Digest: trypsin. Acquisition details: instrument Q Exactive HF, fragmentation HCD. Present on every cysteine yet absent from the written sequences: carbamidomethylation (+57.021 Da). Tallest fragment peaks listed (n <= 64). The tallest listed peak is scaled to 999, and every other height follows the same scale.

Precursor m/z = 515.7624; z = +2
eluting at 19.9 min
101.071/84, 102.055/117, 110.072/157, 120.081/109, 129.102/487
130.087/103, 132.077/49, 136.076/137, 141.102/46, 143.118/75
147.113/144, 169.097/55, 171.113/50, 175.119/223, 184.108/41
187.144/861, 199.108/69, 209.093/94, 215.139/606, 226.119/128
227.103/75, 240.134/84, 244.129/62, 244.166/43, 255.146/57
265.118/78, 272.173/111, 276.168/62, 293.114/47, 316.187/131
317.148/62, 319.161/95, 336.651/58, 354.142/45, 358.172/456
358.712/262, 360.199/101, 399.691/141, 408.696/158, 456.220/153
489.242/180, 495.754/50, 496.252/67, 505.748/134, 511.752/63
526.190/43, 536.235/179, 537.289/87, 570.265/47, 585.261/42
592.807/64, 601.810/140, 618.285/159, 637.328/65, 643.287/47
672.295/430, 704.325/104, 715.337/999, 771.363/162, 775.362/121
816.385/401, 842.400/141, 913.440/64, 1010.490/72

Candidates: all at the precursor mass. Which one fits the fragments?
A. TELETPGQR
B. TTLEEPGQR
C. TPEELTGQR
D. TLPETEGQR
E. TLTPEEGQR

Choice E (TLTPEEGQR).

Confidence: 99%
Peak assignments: 101.071 is Imm-Q; 102.055 is Imm-E; 171.113 is internal-TP-CO; 175.119 is y1; 187.144 is a2; 199.108 is internal-TP; 209.093 is internal-PE-H2O; 215.139 is b2; 227.103 is internal-PE; 316.187 is b3; 358.172 is y6++; 360.199 is y3; 399.691 is y7-H2O++; 408.696 is y7++; 489.242 is y4; 618.285 is y5; 715.337 is y6; 816.385 is y7
Probably mixed in: DKYEPAAVSEHGDK, 3+, precursor 515.91. Ions: 147.113 is y1; 244.129 is b2; 319.161 is y3; 456.220 is y4; 536.235 is b4; 585.261 is y5; 672.295 is y6; 704.325 is b6; 771.363 is y7; 775.362 is b7; 842.400 is y8; 913.440 is y9; 1010.490 is y10